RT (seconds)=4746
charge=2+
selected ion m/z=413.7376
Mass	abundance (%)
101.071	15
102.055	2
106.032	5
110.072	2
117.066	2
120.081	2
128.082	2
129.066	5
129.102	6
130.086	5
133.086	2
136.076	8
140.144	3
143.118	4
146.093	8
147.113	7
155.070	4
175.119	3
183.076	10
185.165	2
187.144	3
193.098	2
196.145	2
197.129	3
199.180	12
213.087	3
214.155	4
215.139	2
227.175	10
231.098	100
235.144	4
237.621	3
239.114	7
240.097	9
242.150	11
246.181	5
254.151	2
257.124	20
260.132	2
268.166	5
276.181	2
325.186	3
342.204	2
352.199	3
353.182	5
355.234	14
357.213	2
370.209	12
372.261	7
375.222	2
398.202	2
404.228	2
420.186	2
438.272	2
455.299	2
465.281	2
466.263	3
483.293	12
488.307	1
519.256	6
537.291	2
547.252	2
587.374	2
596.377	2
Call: ILQQIPD
Conf.: moderate
Runners-up: none
Precursor neutral mass: 825.461 Da
Ion assignments: y2 (231.098); immonium Q (101.071); b3 (355.234); int. LQQ (370.209); a2 (199.180); b4 (483.293); b2 (227.175); b4-NH3 (466.263); y2-H2O (213.087); a4 (455.299); b5 (596.377); b4-H2O (465.281)

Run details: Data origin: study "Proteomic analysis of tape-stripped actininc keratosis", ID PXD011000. The sample analysed here came from Homo sapiens. Sample details: material: skin stratum corneum (tape strip); clinical group: actinic keratosis lesion. The protease used was trypsin. For these measurements the instrument was Q Exactive and fragmentation was done by HCD.